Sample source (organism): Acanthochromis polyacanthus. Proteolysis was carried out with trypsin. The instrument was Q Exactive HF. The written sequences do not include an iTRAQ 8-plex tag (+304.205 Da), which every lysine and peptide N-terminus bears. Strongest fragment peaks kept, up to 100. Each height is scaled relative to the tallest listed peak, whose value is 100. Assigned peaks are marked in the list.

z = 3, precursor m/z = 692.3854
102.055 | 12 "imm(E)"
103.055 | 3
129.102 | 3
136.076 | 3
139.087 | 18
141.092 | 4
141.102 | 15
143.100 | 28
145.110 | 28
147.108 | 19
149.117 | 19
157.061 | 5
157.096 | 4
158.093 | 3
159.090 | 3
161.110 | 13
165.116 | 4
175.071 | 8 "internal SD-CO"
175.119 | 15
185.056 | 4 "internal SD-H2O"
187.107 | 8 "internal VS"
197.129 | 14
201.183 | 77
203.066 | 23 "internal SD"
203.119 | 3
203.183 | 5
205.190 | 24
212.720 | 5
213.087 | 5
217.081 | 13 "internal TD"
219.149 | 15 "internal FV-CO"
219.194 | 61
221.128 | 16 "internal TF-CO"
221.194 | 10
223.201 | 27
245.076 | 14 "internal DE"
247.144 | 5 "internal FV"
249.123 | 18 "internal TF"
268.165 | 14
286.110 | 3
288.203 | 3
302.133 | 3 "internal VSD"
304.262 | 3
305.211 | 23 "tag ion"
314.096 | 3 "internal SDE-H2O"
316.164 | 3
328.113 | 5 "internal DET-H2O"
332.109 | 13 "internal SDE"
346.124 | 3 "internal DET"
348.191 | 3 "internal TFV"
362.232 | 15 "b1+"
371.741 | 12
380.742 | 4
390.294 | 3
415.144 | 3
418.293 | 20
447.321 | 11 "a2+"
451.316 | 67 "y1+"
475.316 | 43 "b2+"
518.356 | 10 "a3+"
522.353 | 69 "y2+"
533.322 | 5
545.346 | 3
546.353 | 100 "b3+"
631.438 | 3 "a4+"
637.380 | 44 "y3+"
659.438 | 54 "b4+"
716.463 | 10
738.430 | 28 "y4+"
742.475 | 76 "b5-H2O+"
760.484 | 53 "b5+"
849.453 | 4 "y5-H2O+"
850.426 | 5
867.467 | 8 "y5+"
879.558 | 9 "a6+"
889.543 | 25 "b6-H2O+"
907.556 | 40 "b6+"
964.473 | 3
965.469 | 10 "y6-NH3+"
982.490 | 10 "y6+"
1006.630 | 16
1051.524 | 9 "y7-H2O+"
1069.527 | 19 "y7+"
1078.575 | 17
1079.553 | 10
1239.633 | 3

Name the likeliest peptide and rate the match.
* GLAITFVSDETDAK - 99%